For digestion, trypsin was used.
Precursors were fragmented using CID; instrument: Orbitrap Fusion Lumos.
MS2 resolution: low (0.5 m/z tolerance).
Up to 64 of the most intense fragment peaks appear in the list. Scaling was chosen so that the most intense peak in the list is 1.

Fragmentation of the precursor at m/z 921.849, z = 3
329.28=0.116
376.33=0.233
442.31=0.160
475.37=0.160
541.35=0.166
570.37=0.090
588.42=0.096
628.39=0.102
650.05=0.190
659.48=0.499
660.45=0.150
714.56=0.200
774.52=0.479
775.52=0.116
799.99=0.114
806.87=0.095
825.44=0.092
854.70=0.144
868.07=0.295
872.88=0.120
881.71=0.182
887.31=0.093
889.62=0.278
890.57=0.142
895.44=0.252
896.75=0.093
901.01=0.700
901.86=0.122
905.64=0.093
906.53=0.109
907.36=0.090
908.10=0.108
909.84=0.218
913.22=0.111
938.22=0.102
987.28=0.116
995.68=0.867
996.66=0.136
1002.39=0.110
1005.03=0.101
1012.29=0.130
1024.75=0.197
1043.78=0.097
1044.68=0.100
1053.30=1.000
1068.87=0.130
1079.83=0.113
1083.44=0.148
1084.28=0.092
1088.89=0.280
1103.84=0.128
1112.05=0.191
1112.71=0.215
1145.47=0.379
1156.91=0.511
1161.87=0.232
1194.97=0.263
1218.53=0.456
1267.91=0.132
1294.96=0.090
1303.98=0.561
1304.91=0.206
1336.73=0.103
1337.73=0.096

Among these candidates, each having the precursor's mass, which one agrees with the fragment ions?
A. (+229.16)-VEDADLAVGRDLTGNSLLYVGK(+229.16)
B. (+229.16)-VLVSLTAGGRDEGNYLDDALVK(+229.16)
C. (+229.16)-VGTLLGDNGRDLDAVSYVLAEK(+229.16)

Option: B; peptide: (+229.16)-VLVSLTAGGRDEGNYLDDALVK(+229.16).

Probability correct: 0.99
Labelled peaks:
ion	m/z
b18++	1053.30
b17++	995.68
y4	659.48
y5	774.52
y21++	1218.53
b20++	1145.47
b19++	1088.89
y6	889.62
b21++	1194.97
y1	376.33
y20++	1161.87
b12++	714.56
y19++	1112.05
b11++	650.05
b15++	881.71
b3	541.35
y2	475.37
b2	442.31
y4 13C	660.45
y6 13C	890.57
y17++	1012.29
y18++	1068.87
y5 13C	775.52
b1	329.28
b14++	799.99
y10	1336.73
b16++	938.22
b4	628.39
y3	588.42
y10 13C	1337.73